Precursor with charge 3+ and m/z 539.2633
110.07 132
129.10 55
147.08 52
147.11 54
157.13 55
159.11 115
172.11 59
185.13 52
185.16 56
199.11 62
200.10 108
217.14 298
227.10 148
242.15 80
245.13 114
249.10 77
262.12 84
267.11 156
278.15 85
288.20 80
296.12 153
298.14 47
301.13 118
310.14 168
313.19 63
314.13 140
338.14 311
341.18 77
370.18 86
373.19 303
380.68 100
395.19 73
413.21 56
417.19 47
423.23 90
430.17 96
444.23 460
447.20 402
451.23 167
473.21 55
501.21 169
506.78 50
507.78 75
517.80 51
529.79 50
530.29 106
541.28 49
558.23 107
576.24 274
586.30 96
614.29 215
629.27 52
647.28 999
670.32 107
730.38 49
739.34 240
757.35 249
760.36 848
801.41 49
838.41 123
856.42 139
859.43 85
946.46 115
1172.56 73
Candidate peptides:
1) MLQAPESVLAEHYQ, very strong
PTMs: none
Chemical formula: C71H110N18O23S
Error: -1.9 ppm
Explained intensity: 80%
Bond coverage: 12 of 13
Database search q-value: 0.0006
Protein match: Nucleoside diphosphate kinase, mitochondrial (NME4, O00746)
Position in protein: 73-86
Species: Homo sapiens
Specificity: one end was not made by the enzyme
Order not fixed by the main ion series: M1-L2
Fragment assignments: 110.07 imm. H, 147.08 y1, 157.13 int. LA-CO, 185.13 int. LA, 199.11 int. PE-CO, 200.10 int. QA, 217.14 a2, 227.10 int. PE, 242.15 int. LQ, 245.13 b2, 249.10 int. EH-H2O, 267.11 int. EH, 296.12 int. PES-H2O, 298.14 int. APE, 301.13 int. HY, 310.14 y2, 313.19 int. LQA, 314.13 int. PES, 338.14 int. AEH, 373.19 b3, 380.68 y6²⁺, 430.17 y3-NH3, 444.23 b4, 447.20 y3, 451.23 int. LAEH, 501.21 int. AEHY, 541.28 b5, 558.23 y4-H2O, 576.24 y4, 629.27 y5-H2O, 647.28 y5, 670.32 b6, 739.34 b7-H2O, 757.35 b7, 760.36 y6, 838.41 b8-H2O, 856.42 b8, 859.43 y7, 946.46 y8, 1172.56 y10

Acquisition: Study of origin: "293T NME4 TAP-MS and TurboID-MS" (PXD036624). Sample source (organism): Homo sapiens. Recorded for this sample: strain: HEK293T; material: cells; treatment: bait: NME4. Digestion enzyme: trypsin. Acquisition details: instrument Q Exactive HF, fragmentation HCD.